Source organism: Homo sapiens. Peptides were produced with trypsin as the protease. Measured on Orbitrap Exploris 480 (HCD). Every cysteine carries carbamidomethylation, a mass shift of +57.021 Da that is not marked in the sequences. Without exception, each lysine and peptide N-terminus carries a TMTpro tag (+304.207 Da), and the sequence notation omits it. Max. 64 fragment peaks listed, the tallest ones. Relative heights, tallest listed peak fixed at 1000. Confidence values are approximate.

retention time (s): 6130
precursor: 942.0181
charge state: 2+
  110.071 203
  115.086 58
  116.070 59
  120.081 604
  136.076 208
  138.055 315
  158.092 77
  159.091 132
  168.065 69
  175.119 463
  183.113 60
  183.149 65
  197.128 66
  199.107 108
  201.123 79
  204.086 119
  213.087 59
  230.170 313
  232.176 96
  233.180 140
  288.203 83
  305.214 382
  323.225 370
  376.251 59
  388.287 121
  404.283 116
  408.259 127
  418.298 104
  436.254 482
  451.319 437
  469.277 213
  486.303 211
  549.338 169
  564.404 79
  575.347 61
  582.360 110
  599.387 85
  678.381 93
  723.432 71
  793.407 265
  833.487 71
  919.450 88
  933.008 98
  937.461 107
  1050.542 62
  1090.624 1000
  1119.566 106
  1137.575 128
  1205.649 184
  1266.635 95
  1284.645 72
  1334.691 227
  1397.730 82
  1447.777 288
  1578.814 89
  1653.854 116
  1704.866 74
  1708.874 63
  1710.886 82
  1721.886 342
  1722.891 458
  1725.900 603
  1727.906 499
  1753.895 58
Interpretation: MIEN[+0.9840]GSLSFLPTLR - 0.99
Monoisotopic mass: 1882.0195 Da
Precursor mass error: +1.2 ppm
Intensity explained: 53%
Bond coverage: 11 of 13
Species: Homo sapiens
Order taken from the database: G5-S6, P11-T12
Interpreted peaks: y1 at 175.119, y2 at 288.203, y4 at 486.303, y5 at 599.387, y7 at 833.487, y10 at 1090.624, y11 at 1205.649, y12 at 1334.691, y13 at 1447.777, b1 at 436.254, b2 at 549.338, b3 at 678.381, b4 at 793.407, b6 at 937.461, b7 at 1050.542, b8 at 1137.575, b9 at 1284.645, b10 at 1397.730, y1-NH3 at 158.092, y4-NH3 at 469.277, y5-NH3 at 582.360, b6-H2O at 919.450, b8-H2O at 1119.566, b9-H2O at 1266.635, b12-NH3 at 1578.814, a1 at 408.259, prec-H2O²⁺ at 933.008, internal SL-H2O at 183.113, internal PT at 199.107, internal SL at 201.123, immonium F at 120.081, cleaved tag at 305.214